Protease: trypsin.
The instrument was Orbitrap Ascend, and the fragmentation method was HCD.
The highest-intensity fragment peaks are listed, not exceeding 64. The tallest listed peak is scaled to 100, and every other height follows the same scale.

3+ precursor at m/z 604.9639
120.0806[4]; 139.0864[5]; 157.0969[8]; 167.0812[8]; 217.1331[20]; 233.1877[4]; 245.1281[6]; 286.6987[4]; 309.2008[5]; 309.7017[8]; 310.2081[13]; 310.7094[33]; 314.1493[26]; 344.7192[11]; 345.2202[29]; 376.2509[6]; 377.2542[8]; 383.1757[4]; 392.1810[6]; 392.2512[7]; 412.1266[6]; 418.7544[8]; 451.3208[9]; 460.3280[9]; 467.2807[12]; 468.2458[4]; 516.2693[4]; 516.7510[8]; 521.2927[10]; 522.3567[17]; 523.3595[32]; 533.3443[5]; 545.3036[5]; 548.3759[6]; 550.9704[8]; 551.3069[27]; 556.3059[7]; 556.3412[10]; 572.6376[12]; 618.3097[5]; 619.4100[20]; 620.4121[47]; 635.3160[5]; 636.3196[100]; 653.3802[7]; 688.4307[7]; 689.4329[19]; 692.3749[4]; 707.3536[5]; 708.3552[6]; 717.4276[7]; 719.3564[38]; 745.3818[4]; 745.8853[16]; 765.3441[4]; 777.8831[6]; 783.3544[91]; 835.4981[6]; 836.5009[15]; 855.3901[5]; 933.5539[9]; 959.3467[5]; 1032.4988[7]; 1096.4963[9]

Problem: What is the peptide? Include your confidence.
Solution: [TMTpro]-SEDM[Oxidation]PFS[Phospho]PK[TMTpro]A, near certain, 99%

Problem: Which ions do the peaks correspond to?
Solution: 120.0806: imm F | 310.2081: y3++ | 344.7192: y4-H3PO4++ | 392.2512: b1 | 412.1266: int(PFS[Phospho]) | 521.2927: b2 | 522.3567: y2 | 618.3097: b3-H2O | 619.4100: y3 | 636.3196: b3 | 688.4307: y4-H3PO4 | 719.3564: b4-CH4SO | 765.3441: b4-H2O | 783.3544: b4 | 835.4981: y5-H3PO4 | 1096.4963: b7-H3PO4

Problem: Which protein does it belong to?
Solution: TP53-binding protein 1 (TP53BP1, Q12888), residues 259 to 268.

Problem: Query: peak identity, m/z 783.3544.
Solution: m/z 783.3544 is assigned as b4, that is, the first 4 residues (SEDM), charge 1+.

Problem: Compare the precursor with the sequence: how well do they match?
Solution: Calculated m/z: 604.9627; error: +2.0 ppm.

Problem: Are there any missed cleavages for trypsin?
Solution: 1 missed: after K9.